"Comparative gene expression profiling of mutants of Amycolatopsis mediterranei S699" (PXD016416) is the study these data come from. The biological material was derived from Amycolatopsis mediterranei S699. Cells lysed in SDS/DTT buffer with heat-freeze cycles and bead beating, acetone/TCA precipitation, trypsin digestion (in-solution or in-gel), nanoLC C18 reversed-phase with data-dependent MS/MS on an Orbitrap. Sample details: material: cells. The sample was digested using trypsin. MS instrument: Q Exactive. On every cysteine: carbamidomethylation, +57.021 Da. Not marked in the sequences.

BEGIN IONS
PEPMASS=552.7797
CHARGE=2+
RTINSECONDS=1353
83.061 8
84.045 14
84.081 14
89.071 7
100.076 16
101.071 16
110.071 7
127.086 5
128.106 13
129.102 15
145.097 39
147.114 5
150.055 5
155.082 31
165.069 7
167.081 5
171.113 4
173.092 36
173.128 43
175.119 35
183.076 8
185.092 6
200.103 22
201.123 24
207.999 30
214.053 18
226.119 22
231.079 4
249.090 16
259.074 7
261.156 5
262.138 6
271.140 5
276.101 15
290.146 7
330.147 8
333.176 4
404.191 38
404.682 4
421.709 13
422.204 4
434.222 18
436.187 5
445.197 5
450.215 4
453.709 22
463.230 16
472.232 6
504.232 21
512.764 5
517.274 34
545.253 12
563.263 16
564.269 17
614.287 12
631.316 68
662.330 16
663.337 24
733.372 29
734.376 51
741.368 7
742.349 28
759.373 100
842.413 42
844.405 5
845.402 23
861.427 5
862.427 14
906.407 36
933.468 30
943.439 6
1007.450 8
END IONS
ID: ATAQAVETADK
Confidence: 99%
Precursor mass error: -0.9 ppm | Intensity explained: 24% | Cleavages seen: 9 of 10 | From protein: Uncharacterized protein (RAM_00170, A0A9R0U4E8) | Residues: 4-14 | Order taken from the database: A1-T2
Annotation: 145.097 [a2] | 173.092 [b2] | 155.082 [b2-H2O] | 733.372 [y7] | 226.119 [b3-H2O] | 434.222 [y4] | 101.071 [imm. Q] | 563.263 [y5] | 662.330 [y6] | 129.102 [y1-H2O] | 84.081 [imm. K-NH3] | 84.045 [imm. E-H2O] | 545.253 [y5-H2O] | 262.138 [y2] | 861.427 [y8] | 147.114 [y1] | 844.405 [y8-NH3] | 333.176 [y3]
Another precursor seems to contribute: VTM[Oxidation]QNLNDR (2+, m/z 553.77): 175.119 [y1] | 201.123 [b2] | 290.146 [y2] | 517.274 [y4] | 631.316 [y5] | 759.373 [y6] | 906.407 [y7] | 1007.450 [y8]